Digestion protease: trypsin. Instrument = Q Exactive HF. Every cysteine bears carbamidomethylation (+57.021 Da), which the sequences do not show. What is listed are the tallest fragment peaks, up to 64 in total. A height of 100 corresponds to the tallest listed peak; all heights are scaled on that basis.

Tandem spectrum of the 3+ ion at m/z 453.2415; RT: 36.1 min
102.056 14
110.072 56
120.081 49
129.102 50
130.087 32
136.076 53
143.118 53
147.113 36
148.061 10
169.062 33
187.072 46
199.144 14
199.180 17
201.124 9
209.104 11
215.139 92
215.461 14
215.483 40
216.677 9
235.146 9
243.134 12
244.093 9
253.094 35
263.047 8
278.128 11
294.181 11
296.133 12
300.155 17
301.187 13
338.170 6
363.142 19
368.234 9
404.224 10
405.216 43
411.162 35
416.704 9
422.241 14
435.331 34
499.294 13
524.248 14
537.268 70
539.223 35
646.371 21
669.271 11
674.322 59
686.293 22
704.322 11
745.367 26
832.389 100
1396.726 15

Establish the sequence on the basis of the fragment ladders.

The precursor is at m/z 453.2415, its charge is 3+, and its neutral mass is 1356.703 Da.

y ions: C-terminus first, starting mass water plus a proton (19.018):
y1 147.113: +128.095 = K
y2 294.181: +147.068 = F
y3 422.241: +128.060 = Q
y4 537.268: +115.027 = D
y5 674.322: +137.054 = H
y6 745.367: +71.045 = A
y7 832.389: +87.022 = S
Remaining mass between the last y ion and MH+: 525.32 = an unresolved gap

Beginning at a proton (1.007), read the b ions from the N-terminus:
b2 243.134: +242.127 = a gap (could be E + L/I, or K + N, in either order)
b3 300.155: +57.021 = G

b 300.155 plus y 832.389 differs from the neutral mass plus two protons by 226.17 = a mass that would fit L/I + L/I

Reading, N- to C-terminus: [242.127]G[226.17]SAHDQFK (unresolved stretches are given as masses).

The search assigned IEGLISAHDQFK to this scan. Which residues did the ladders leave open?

Gap 242.127 -> IE (242.127)
Gap 226.17 -> LI (226.168)
Calculated mass 1356.704 Da; observed 1356.703 Da.

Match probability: 99%
Annotated peaks:
E immonium 102.056
H immonium 110.072
F immonium 120.081
y(1)-H2O 129.102
y(1)-NH3 130.087
y(1) 147.113
int. EG-H2O 169.062
int. EG 187.072
int. IS 201.124
int. AH 209.104
a(2) 215.139
b(2) 243.134
int. DQ 244.093
int. HD 253.094
y(2) 294.181
b(3) 300.155
y(3)-NH3 405.216
int. SAHD 411.162
y(7)++ 416.704
y(3) 422.241
y(4) 537.268
y(5) 674.322
y(6) 745.367
y(7) 832.389